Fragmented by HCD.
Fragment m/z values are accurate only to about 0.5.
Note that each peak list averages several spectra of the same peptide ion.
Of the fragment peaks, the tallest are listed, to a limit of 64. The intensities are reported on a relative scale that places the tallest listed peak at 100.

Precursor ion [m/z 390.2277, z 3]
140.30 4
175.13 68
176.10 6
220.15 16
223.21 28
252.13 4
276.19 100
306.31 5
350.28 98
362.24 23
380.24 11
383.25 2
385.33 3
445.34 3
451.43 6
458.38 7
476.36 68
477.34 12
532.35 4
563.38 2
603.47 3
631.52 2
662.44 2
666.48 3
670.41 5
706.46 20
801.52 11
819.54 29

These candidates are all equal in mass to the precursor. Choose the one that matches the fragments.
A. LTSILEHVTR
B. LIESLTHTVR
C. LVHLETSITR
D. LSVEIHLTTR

C, that is, LVHLETSITR. Matches among the b and y ions: 3 for A, 1 for B, 6 for C and 2 for D.

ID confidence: almost certain, 99%
Fragment matches: 175.13 is y_1+, 223.21 is b_4-H2O++, 276.19 is y_2+, 350.28 is b_3+, 445.34 is b_4-H2O+, 458.38 is y_4-H2O+, 476.36 is y_4+, 477.34 is y_4+ 13C, 706.46 is y_6+, 801.52 is y_7-H2O+, 819.54 is y_7+